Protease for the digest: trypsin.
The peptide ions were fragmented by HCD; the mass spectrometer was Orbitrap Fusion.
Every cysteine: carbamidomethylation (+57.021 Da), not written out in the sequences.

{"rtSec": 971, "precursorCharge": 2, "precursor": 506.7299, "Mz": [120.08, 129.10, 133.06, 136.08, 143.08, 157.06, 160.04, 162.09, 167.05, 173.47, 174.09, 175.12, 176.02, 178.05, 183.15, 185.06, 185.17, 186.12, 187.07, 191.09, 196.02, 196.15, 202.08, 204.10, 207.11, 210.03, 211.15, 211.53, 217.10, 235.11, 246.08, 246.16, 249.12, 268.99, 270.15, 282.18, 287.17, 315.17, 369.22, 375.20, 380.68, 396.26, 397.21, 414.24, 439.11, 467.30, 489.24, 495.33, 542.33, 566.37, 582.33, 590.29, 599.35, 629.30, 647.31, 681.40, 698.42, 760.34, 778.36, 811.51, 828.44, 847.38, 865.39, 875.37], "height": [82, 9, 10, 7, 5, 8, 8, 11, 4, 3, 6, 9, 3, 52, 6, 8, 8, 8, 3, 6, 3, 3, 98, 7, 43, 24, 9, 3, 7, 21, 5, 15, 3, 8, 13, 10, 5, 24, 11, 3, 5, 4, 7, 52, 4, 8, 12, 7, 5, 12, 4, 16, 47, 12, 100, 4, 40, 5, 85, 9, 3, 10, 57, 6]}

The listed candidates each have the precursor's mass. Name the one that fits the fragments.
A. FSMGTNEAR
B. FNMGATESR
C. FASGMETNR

The answer is A, FSMGTNEAR. b and y ions matched: 9 for A, 2 for B and 2 for C.

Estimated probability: 99%
Peak identities:
120.08	imm. F
175.12	y1
207.11	a2
217.10	b2-H2O
235.11	b2
246.16	y2
375.20	y3
380.68	y7-H2O^2+
489.24	y4
590.29	y5
629.30	y6-H2O
647.31	y6
760.34	y7-H2O
778.36	y7
847.38	y8-H2O
865.39	y8